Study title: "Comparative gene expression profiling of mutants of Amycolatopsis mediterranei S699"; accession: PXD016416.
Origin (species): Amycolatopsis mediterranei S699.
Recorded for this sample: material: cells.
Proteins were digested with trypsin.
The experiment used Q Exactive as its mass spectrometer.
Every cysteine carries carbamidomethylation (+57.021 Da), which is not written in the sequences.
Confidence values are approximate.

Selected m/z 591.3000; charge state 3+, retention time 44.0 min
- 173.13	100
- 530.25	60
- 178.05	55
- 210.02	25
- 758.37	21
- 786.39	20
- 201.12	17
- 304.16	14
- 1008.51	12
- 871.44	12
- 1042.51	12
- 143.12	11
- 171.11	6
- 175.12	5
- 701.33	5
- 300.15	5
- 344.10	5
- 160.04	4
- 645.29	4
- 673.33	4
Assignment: TVGIEYTHILDPEER (0.99)
Molecular formula: C78H122N20O27
Share of listed intensity explained: 74%
Backbone bonds with an ion: 9 of 14
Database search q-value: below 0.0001
From protein: Alpha-ketoglutarate decarboxylase (kgd, A0A9R0P5B5)
Position in protein: 468-482
Organism: Amycolatopsis mediterranei
Precursor neutral mass: 1770.878 Da
Order not fixed by the main ion series: T1-V2, G3-I4, E5-T7, P12-E13
Fragment ions: {"143.12": "internal GI-28", "171.11": "internal GI", "173.13": "a2", "175.12": "y1", "201.12": "b2", "300.15": "internal GIE", "304.16": "y2", "530.25": "y4", "645.29": "y5", "701.33": "y11(2+)", "758.37": "y6", "786.39": "y13(2+)", "871.44": "y7", "1008.51": "y8"}